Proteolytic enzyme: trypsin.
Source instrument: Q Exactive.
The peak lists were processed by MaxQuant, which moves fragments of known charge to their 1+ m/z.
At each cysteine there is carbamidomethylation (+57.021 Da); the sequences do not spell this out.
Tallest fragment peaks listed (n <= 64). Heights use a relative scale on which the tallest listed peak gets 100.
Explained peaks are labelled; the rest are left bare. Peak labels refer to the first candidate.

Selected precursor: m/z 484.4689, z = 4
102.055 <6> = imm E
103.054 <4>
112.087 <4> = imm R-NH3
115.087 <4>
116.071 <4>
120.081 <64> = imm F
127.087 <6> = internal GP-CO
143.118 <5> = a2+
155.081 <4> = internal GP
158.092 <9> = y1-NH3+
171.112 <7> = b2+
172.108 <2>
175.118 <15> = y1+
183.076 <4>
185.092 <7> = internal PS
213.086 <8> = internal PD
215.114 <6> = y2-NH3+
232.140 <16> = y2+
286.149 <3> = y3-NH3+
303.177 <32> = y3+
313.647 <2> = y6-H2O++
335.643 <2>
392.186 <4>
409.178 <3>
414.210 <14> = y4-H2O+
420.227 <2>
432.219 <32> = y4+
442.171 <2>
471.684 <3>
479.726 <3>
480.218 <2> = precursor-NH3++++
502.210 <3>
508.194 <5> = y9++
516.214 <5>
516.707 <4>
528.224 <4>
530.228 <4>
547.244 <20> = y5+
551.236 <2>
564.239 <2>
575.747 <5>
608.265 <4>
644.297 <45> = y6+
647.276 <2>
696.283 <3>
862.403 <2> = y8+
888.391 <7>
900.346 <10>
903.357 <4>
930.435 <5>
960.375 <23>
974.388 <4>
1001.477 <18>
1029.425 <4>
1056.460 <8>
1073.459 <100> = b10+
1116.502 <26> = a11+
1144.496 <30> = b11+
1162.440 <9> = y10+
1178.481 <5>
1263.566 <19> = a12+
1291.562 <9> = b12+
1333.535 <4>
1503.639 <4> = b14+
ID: LGPSTFGIFDAFPDEAGR with a calcium ion in place of two protons (+37.947 Da) (unlocalised)
Match confidence: fairly high
Measured neutral mass: 1933.846 Da